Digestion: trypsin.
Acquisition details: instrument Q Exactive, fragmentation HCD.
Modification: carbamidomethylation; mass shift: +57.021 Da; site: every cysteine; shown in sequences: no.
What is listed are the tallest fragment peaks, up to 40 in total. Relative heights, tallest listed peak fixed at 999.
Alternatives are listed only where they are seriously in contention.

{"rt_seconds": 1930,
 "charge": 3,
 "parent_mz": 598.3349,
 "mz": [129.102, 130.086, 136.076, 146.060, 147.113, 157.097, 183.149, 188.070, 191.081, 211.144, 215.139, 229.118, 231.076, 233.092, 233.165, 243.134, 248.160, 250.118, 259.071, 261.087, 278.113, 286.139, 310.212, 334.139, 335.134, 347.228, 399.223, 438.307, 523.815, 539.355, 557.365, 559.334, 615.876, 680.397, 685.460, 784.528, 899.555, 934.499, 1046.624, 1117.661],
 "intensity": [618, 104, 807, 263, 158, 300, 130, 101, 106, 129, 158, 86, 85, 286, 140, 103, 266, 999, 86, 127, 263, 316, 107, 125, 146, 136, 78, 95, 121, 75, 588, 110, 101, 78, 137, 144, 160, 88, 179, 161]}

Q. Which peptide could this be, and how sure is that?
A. NYGVELAFDVKPIVTK, probability 0.99

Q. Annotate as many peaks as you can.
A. 147.113 y1, 248.160 y2, 347.228 y3, 557.365 y5, 685.460 y6, 784.528 y7, 899.555 y8, 1046.624 y9, 523.815 y9++, 1117.661 y10, 559.334 y10++, 615.876 y11++, 680.397 y12++, 278.113 b2, 335.134 b3, 129.102 y1-H2O, 130.086 y1-NH3, 539.355 y5-H2O, 261.087 b2-NH3, 250.118 a2, 157.097 int(GV), 183.149 int(PI-CO), 211.144 int(PI), 215.139 int(EL-CO), 229.118 int(VE), 243.134 int(EL), 286.139 int(GVE), 310.212 int(PIV), 334.139 int(AFD), 399.223 int(GVEL), 438.307 int(VKPI), 136.076 immonium Y

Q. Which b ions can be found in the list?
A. b2 and b3.

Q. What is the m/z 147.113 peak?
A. m/z 147.113 is y1: the last residue (K), charge 1+.

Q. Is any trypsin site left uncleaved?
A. No site was missed.